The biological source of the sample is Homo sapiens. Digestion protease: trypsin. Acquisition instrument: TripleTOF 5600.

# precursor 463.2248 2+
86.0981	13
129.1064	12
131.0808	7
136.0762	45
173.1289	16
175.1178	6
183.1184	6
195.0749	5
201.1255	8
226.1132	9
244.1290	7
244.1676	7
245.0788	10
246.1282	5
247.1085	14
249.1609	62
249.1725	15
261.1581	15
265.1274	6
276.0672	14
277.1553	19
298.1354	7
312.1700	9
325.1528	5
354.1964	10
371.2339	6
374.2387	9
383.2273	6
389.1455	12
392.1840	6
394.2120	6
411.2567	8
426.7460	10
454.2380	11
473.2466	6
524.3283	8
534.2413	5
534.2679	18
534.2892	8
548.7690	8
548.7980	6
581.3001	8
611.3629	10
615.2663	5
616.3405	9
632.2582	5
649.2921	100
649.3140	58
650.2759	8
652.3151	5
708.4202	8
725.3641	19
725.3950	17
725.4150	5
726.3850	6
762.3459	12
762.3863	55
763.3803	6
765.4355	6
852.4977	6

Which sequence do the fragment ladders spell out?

The precursor ion at m/z 463.2248 carries charge 2+, so its neutral mass is 924.435 Da.

y ladder, starting at 19.018 for water plus a proton, read from the C-terminus:
y2 261.1581: +242.1403 = a gap that could be E + L/I, or K + N
y3 374.2387: +113.0806 = L/I
y4 534.2679: +160.0292 = C(+57.02)
y5 649.2921: +115.0242 = D
y6 762.3863: +113.0942 = L/I
From: last y ion; to: whole peptide (MH+); difference: 163.06 = Y

b series, read from the N-terminus, starting from a proton (1.007):
b2 277.1553: +276.1480 = a gap that could be L/I + Y
b3 392.1840: +115.0287 = D

Together the steps give YLDC[Carbamidomethyl]L[242.1403], with each open stretch written as its mass. L = Leu or Ile.

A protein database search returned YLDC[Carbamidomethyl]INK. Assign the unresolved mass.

NK weighs 242.138, for the gap of 242.1403.
The peptide's calculated mass is 924.438 Da.

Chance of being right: 0.95
Assigned peaks: imm(L/I) at 86.0981, imm(Y) at 136.0762, y2-NH3 at 244.1290, a2 at 249.1609, y2 at 261.1581, int. DC[Carbamidomethyl] at 276.0672, b2 at 277.1553, y5++ at 325.1528, y3 at 374.2387, b3 at 392.1840, y4 at 534.2679, y5 at 649.2921, y6 at 762.3863